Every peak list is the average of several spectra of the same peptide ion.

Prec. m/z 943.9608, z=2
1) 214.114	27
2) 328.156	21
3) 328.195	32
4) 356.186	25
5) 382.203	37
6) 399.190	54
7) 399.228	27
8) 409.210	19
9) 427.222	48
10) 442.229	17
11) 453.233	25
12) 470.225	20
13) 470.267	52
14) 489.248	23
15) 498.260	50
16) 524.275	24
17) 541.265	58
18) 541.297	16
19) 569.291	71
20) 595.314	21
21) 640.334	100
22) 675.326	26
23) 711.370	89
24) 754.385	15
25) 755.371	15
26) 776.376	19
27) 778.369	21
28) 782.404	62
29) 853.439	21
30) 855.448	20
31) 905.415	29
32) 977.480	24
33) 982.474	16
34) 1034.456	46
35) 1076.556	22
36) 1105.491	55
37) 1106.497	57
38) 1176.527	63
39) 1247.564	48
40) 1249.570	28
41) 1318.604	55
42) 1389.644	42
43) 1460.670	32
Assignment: VGGAAAAAAAAAEETWWQR
Certainty: 99%
Not ruled out: n/a
Modifications: none; Formula: C83H123N25O26; Monoisotopic mass: 1885.9071 Da; Bond coverage: 13 of 18; Stretches of unproven order: V1-G3, W17-R19
Labelled peaks: 214.114 b3, 328.195 a5, 356.186 b5, 399.228 a6, 409.210 b6-H2O, 427.222 b6, 470.267 a7, 489.248 y3, 498.260 b7, 541.297 a8, 569.291 b8, 640.334 b9, 675.326 y4, 711.370 b10, 776.376 y5, 782.404 b11, 853.439 b12, 905.415 y6, 982.474 b13, 1034.456 y7, 1105.491 y8, 1106.497 y8 iso1, 1176.527 y9, 1247.564 y10, 1318.604 y11, 1389.644 y12, 1460.670 y13

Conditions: Taxonomy: Zea mays. Fragmented using CID.